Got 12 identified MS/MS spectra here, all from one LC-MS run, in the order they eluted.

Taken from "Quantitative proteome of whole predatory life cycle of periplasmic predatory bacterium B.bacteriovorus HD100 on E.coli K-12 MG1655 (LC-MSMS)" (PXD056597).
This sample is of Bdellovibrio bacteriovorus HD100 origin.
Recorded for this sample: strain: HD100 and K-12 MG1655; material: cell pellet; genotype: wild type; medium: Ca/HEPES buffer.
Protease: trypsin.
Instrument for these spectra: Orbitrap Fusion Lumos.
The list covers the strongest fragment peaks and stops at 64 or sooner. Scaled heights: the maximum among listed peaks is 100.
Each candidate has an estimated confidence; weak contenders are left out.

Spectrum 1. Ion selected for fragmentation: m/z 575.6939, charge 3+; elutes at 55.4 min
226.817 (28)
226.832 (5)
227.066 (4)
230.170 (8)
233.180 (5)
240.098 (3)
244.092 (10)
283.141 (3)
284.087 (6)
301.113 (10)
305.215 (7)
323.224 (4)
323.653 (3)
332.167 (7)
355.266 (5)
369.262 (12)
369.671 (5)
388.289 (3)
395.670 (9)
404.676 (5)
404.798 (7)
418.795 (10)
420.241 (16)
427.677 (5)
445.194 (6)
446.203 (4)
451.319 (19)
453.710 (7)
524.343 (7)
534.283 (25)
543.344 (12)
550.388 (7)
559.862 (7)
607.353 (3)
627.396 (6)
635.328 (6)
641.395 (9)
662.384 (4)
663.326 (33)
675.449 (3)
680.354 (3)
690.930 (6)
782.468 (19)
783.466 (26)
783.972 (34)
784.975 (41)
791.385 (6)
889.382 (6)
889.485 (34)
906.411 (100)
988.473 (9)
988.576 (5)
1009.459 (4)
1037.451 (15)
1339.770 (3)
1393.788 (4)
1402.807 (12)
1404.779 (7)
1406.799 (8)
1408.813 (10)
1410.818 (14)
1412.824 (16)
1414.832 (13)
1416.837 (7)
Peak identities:
- y5, 607.353
- y8 +PNA, 889.485
- b1++ +[TMTpro]-K[TMTpro], 369.262
- b2++ +V, 418.795
- b4++ +PN, 524.343
- b5++ +A, 559.862
- b6++ +Y, 641.395
- b7++ +V, 690.930
- tag ion, 305.215
Call: [TMTpro]-K[TMTpro]VPNAYVIGR 0.90

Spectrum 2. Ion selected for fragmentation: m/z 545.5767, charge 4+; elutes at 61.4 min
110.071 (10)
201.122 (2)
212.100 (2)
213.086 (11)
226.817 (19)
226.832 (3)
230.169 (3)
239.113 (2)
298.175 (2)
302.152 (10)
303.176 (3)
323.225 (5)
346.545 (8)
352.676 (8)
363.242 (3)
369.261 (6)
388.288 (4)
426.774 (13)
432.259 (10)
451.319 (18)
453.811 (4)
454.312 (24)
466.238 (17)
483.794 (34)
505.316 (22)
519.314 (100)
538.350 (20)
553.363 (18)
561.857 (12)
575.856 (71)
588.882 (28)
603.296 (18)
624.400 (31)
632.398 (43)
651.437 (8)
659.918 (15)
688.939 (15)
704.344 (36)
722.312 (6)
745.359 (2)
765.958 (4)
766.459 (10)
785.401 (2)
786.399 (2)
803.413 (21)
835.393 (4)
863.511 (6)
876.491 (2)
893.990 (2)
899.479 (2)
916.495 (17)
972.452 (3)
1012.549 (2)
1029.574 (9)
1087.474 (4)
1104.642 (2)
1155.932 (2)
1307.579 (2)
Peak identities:
- y2 +QR, 303.176
- y3 +Y, 466.238
- y4 +H, 603.296
- y4++, 302.152
- y5 +T, 704.344
- y5++, 352.676
- y6 +V, 803.413
- y7 +L, 916.495
- y8 +I, 1029.574
- b1++ +[TMTpro]-K[TMTpro], 369.261
- b2++ +D, 426.774
- b3++ +N, 483.794
- b4++ +A, 519.314
- b5++ +I, 575.856
- b6++ +I, 632.398
- b7++ +L, 688.939
- y6-H2O, 785.401
- y8-NH3, 1012.549
- VT internal, 201.122
- TH internal, 239.113
- immonium H, 110.071
Call: [TMTpro]-K[TMTpro]DNAIILVTHYQR 0.99

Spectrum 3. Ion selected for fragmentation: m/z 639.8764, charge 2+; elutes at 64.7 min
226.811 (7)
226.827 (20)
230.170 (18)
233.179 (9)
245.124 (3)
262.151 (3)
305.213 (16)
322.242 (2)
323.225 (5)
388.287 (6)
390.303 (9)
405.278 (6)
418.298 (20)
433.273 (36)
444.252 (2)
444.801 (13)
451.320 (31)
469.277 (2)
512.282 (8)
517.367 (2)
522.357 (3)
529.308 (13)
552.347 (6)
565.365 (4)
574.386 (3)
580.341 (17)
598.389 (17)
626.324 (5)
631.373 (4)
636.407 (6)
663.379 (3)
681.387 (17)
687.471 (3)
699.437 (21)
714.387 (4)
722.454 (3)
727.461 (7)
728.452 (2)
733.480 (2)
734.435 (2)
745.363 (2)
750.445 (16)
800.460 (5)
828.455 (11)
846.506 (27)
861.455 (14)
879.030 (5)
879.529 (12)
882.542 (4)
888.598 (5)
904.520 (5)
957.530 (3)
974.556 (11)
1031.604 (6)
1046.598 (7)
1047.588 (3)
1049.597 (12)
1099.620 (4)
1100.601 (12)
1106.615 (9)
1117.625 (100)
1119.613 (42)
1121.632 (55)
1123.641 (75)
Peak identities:
- y2 +SR, 262.151
- y5 +PGI, 529.308
- y7 +AN, 714.387
- y8 +F, 861.455
- b1 +[TMTpro]-L, 418.298
- b2 +F, 565.365
- b3 +A, 636.407
- b4 +N, 750.445
- b6 +PG, 904.520
- y2-NH3, 245.124
- y5-NH3, 512.282
- y6-NH3, 626.324
- a1, 390.303
- a4, 722.454
- tag ion, 305.213
Call: [TMTpro]-LFANPGISR 0.90

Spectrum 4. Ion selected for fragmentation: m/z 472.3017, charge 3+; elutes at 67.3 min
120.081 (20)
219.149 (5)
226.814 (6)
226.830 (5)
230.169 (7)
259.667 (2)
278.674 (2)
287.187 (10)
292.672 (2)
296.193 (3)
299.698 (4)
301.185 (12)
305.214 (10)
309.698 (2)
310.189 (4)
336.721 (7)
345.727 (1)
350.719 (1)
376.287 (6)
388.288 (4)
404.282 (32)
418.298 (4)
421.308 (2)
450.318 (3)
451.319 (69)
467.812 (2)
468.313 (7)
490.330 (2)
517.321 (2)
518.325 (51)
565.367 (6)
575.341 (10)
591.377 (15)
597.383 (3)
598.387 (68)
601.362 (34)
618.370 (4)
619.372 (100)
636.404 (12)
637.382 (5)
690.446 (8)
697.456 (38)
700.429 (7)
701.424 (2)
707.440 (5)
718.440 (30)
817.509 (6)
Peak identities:
- y1 +K[TMTpro], 451.319
- y2 +F, 598.387
- y2++, 299.698
- y3 +V, 697.456
- b1 +[TMTpro]-V, 404.282
- b2 +N, 518.325
- b3 +T, 619.372
- b4 +V, 718.440
- b5 +V, 817.509
- b3-H2O, 601.362
- b4-H2O, 700.429
- a1, 376.287
- a2, 490.330
- a3, 591.377
- a4, 690.446
- immonium F, 120.081
- tag ion, 305.214
Call: [TMTpro]-VNTVVFK[TMTpro] 0.99

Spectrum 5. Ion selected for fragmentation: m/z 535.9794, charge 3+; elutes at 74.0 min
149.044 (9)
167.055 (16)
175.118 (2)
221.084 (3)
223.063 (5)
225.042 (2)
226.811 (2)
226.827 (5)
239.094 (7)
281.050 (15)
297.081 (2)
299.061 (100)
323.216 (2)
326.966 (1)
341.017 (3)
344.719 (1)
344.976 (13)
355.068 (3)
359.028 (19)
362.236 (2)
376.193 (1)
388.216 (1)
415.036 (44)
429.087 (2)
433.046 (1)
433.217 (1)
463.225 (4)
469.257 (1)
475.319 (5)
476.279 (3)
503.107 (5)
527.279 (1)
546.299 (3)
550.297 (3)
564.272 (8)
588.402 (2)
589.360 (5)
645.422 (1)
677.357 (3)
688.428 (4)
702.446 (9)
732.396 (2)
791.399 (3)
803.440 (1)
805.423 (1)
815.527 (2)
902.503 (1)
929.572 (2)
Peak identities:
- y1 +R, 175.118
- y4 +GGS, 376.193
- y5 +S, 463.225
- y6 +T, 564.272
- y7 +I, 677.357
- y8 +N, 791.399
- b1 +[TMTpro]-G, 362.236
- b2 +I, 475.319
- b3 +L, 588.402
- b4 +G, 645.422
- b5 +G, 702.446
- b6 +L, 815.527
- b7 +N, 929.572
Call: [TMTpro]-GILGGLNITSGGSR 0.90

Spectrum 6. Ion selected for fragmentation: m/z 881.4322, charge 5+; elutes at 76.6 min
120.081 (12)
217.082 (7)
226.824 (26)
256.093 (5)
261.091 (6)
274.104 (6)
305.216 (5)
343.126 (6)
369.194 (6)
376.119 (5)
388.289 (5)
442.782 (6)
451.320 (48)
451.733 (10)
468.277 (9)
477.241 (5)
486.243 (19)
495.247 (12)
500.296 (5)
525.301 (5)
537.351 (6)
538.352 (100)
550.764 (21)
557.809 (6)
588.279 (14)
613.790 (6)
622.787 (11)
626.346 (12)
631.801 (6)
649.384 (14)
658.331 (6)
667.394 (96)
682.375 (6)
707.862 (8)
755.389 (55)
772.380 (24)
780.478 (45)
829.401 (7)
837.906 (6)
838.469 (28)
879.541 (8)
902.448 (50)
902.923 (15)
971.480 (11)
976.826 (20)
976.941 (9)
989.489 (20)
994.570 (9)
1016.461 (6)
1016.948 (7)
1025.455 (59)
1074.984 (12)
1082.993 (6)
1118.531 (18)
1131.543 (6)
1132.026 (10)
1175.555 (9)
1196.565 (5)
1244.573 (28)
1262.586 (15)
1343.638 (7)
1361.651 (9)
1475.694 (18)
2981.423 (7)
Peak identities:
- y1 +K[TMTpro], 451.320
- y2 +S, 538.352
- y3 +E, 667.394
- y4 +I, 780.478
- y5 +V, 879.541
- y6 +D, 994.570
- y21+++, 976.826
- b1 +[TMTpro]-Y, 468.277
- b2 +G, 525.301
- b3 +T, 626.346
- b4 +E, 755.389
- b5 +F, 902.448
- b6 +S, 989.489
- b7 +E, 1118.531
- b8 +G, 1175.555
- b9 +S, 1262.586
- b10 +V, 1361.651
- b11 +N, 1475.694
- y3-H2O, 649.384
- b6-H2O, 971.480
- b9-H2O, 1244.573
- b10-H2O, 1343.638
- SE internal, 217.082
- SEG-H2O internal, 256.093
- EM internal, 261.091
- SEG internal, 274.104
- EMD internal, 376.119
- immonium F, 120.081
- tag ion, 305.216
Call: [TMTpro]-YGTEFSEGSVNPPASVK[TMTpro]DDEGNEMEMDVIESK[TMTpro] 0.99

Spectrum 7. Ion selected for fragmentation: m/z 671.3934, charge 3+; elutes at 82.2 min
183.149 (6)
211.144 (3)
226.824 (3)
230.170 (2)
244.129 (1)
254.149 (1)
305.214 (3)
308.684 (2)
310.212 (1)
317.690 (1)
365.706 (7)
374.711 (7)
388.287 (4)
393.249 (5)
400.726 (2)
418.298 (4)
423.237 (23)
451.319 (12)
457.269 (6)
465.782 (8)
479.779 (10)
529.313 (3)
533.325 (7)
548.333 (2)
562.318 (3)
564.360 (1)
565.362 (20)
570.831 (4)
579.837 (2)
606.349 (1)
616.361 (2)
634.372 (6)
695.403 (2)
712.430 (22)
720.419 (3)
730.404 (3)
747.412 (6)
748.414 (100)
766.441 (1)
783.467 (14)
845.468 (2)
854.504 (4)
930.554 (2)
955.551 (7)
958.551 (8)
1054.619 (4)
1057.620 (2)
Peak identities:
- y1 +K[TMTpro], 451.319
- y2 +N, 565.362
- y3 +F, 712.430
- y4 +A, 783.467
- y5 +A, 854.504
- y6 +T, 955.551
- y7 +V, 1054.619
- b1 +[TMTpro]-I, 418.298
- b2 +D, 533.325
- b3 +T, 634.372
- b4 +N, 748.414
- b5 +P, 845.468
- b6 +I, 958.551
- b7 +V, 1057.620
- y2-NH3, 548.333
- y3-NH3, 695.403
- y4-NH3, 766.441
- b3-H2O, 616.361
- b4-H2O, 730.404
- a4, 720.419
- a6, 930.554
- PI-CO internal, 183.149
- PI internal, 211.144
- TAA internal, 244.129
- PIV internal, 310.212
- tag ion, 305.214
Call: [TMTpro]-IDTNPIVTAAFNK[TMTpro] 0.99

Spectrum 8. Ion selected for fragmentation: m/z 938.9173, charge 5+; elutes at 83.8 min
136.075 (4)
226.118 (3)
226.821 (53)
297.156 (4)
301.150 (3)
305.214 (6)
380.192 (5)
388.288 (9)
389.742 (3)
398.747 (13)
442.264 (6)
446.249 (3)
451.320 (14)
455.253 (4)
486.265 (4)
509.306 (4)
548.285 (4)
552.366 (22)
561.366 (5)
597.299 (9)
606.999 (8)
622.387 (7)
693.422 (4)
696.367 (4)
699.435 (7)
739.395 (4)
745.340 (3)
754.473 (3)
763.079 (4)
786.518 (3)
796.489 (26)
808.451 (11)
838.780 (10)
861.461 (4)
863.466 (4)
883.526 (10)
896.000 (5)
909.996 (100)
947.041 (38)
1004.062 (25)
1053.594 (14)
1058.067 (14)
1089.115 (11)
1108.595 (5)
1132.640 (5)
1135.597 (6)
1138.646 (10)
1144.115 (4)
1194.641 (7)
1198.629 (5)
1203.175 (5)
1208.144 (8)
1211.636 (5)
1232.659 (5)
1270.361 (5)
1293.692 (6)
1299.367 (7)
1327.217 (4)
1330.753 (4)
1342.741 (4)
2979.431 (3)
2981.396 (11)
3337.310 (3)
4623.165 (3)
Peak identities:
- y1 +K[TMTpro], 451.320
- y2 +T, 552.366
- y3 +F, 699.435
- y4 +P, 796.489
- y4++, 398.747
- y5 +S, 883.526
- y5++, 442.264
- y14++, 947.041
- y15++ +N, 1004.062
- y16++ +V, 1053.594
- y17++ +A, 1089.115
- y18++ +V, 1138.646
- b2 +[TMTpro]-GF, 509.306
- b3 +I, 622.387
- b4 +A, 693.422
- b5 +D, 808.451
- b11++, 909.996
- b15++, 1058.067
- b16++ +T, 1108.595
- b17++ +A, 1144.115
- b18++ +Q, 1208.144
- b21++ +VAV, 1342.741
- b29+++, 1194.641
- y4-H2O++, 389.742
- b17-NH3++, 1135.597
- PAG internal, 226.118
- PAGA internal, 297.156
- TAQ internal, 301.150
- QK[TMTpro] internal, 561.366
- immonium Y, 136.075
- tag ion, 305.214
Call: [TMTpro]-GFIADTEGYQK[TMTpro]PAGATAQVAVNPSSDRLQLLSPFTK[TMTpro] 0.99

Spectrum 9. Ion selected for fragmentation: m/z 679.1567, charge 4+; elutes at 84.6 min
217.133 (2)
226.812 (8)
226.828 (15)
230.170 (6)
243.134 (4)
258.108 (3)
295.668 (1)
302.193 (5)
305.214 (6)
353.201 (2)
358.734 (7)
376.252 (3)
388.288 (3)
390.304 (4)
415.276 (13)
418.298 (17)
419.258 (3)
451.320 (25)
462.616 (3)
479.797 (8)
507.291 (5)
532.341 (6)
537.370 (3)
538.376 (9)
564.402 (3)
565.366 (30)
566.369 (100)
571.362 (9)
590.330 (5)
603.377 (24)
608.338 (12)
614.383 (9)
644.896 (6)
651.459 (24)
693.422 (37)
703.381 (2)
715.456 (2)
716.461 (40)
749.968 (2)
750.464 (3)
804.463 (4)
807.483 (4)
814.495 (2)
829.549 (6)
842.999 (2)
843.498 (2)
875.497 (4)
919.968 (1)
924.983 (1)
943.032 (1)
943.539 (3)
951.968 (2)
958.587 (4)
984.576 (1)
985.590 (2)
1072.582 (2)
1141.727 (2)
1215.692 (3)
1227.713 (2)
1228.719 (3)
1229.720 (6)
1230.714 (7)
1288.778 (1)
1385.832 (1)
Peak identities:
- y1 +K[TMTpro], 451.320
- y5, 1141.727
- y5++, 571.362
- y6 +F, 1288.778
- y6++, 644.896
- y7 +P, 1385.832
- y7++, 693.422
- y7+++, 462.616
- y8++ +L, 749.968
- y9++ +D, 807.483
- y10++ +A, 842.999
- y12++ +EA, 943.032
- b1 +[TMTpro]-N, 419.258
- b2 +I, 532.341
- b3 +A, 603.377
- b4 +L, 716.461
- b5 +I, 829.549
- b6 +E, 958.587
- b9 +AAD, 1215.692
- AAD internal, 258.108
- tag ion, 305.214
- y8++ isotope, 750.464
- y10++ isotope, 843.498
- y12++ isotope, 943.539
Call: [TMTpro]-NIALIEAADLPFGSNK[TMTpro]K[TMTpro] 0.99

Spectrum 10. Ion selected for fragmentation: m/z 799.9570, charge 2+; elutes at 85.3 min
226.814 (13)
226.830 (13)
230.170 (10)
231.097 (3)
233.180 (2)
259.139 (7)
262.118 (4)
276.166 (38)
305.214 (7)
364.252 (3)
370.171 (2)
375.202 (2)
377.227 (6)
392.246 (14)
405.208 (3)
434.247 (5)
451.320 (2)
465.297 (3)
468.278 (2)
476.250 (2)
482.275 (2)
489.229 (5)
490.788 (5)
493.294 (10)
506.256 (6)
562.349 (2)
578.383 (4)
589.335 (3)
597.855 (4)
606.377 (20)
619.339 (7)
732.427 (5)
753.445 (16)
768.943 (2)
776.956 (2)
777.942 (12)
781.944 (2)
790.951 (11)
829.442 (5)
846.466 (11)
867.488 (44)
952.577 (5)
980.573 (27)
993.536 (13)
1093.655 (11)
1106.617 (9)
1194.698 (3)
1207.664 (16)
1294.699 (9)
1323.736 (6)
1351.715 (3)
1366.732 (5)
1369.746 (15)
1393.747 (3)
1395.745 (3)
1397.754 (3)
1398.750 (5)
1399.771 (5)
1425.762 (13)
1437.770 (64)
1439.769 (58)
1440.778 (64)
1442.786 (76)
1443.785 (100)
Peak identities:
- y2 +TR, 276.166
- y3 +E, 405.208
- y4 +T, 506.256
- y5 +I, 619.339
- y6 +I, 732.427
- y7 +N, 846.466
- y8 +F, 993.536
- y9 +L, 1106.617
- y10 +T, 1207.664
- b1 +[TMTpro]-S, 392.246
- b2 +T, 493.294
- b3 +L, 606.377
- b4 +F, 753.445
- b5 +N, 867.488
- b6 +I, 980.573
- b7 +I, 1093.655
- b8 +T, 1194.698
- b9 +E, 1323.736
- y2-NH3, 259.139
- y4-NH3, 489.229
- y7-NH3, 829.442
- a1, 364.252
- a2, 465.297
- a3, 578.383
- a6, 952.577
- precursor-H2O++, 790.951
- LFN internal, 375.202
- TLFN internal, 476.250
- tag ion, 305.214
Call: [TMTpro]-STLFNIITETR 0.99

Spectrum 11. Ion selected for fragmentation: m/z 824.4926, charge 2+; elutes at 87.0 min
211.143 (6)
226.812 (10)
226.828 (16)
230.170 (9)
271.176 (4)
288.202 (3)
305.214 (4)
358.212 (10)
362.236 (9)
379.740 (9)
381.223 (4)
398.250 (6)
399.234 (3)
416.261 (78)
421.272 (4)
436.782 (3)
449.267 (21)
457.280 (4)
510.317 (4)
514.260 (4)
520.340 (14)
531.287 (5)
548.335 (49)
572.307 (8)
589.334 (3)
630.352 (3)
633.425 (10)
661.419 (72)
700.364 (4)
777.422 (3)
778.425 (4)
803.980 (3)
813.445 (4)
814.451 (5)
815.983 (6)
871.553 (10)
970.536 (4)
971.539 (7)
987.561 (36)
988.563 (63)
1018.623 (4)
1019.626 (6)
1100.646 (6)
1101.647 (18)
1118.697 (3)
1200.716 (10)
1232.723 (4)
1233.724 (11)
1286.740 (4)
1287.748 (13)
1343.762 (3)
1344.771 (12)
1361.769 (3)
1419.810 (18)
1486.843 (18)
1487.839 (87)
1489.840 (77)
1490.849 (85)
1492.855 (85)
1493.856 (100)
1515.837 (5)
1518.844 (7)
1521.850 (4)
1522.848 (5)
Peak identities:
- y2 +IR, 288.202
- y3 +Q, 416.261
- y4 +D, 531.287
- y5 +V, 630.352
- y6 +F, 777.422
- y8 +PL, 987.561
- y9 +I, 1100.646
- y11 +SV, 1286.740
- b1 +[TMTpro]-G, 362.236
- b2 +S, 449.267
- b3 +V, 548.335
- b4 +I, 661.419
- b6 +PL, 871.553
- b7 +F, 1018.623
- b9 +VD, 1232.723
- y2-NH3, 271.176
- y3-H2O, 398.250
- y3-NH3, 399.234
- y4-NH3, 514.260
- y8-NH3, 970.536
- a2, 421.272
- a3, 520.340
- a4, 633.425
- precursor-NH3++, 815.983
- PLF internal, 358.212
- PLFV internal, 457.280
- PLFVD internal, 572.307
- PLFVDQ internal, 700.364
- tag ion, 305.214
Call: [TMTpro]-GSVIPLFVDQIR 0.99

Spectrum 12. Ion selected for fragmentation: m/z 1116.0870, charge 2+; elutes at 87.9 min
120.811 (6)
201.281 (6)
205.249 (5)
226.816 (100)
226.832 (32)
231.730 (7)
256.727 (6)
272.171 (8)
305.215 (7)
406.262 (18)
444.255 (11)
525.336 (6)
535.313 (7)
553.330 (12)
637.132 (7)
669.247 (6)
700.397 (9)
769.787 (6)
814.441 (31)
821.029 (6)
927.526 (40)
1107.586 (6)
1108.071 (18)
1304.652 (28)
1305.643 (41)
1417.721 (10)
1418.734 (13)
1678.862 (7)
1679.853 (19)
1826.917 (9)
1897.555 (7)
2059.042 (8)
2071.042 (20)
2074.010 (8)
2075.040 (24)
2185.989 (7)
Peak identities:
- y2 +PR, 272.171
- y4 +AT, 444.255
- y11, 1304.652
- y12 +L, 1417.721
- b1 +[TMTpro]-T, 406.262
- b2 +F, 553.330
- b3 +F, 700.397
- b4 +N, 814.441
- b5 +L, 927.526
- a2, 525.336
- tag ion, 305.215
- y12 isotope, 1418.734
Call: [TMTpro]-TFFNLPTYLQEEATPR 0.90